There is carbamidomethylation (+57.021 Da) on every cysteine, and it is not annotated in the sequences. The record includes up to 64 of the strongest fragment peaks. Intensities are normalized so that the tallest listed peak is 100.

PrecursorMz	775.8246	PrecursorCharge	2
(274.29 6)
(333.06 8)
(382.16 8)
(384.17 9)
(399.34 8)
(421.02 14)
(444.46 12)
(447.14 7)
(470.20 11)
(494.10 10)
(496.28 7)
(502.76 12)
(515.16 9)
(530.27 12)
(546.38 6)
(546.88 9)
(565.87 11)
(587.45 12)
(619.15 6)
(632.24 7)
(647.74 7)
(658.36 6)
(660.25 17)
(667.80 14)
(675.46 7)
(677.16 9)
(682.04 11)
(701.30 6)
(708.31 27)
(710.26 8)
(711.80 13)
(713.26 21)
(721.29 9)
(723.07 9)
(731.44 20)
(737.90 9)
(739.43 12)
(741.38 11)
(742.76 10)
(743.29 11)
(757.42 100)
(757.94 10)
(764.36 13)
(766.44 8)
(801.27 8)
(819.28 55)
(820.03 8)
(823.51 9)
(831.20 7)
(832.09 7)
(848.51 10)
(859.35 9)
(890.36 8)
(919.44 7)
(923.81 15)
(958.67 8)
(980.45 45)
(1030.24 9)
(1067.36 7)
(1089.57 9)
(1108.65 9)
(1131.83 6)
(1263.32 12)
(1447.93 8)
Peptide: GGAGEAQGCATEEASR (90%)
Chemical formula: C58H95N21O27S | Monoisotopic mass: 1549.6427 Da | Precursor mass error: -5.2 ppm | Bond coverage: 5 of 15 | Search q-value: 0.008 | Source protein: GRIP domain-containing protein (AB1Y20_006120, A0AB34J3P2) | Location: 582-597 | Observed mass: 1549.635 Da
Peak annotations: 333.06 = y3 +ASR | 980.45 = y9 | 1108.65 = y10 +Q | 859.35 = b10 | 1089.57 = b12 +TE | 831.20 = a10

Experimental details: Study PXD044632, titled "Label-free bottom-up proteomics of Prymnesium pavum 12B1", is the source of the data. Species: Prymnesium parvum. Recorded for this sample: strain: 12B1; material: lyophilized cell pellet; extract: tryptic peptides (urea/SDS lysate). Proteins were subjected to digestion with trypsin. Recorded with CID fragmentation (instrument: Orbitrap Fusion). Low-resolution MS/MS; allow 0.5 m/z on fragment masses.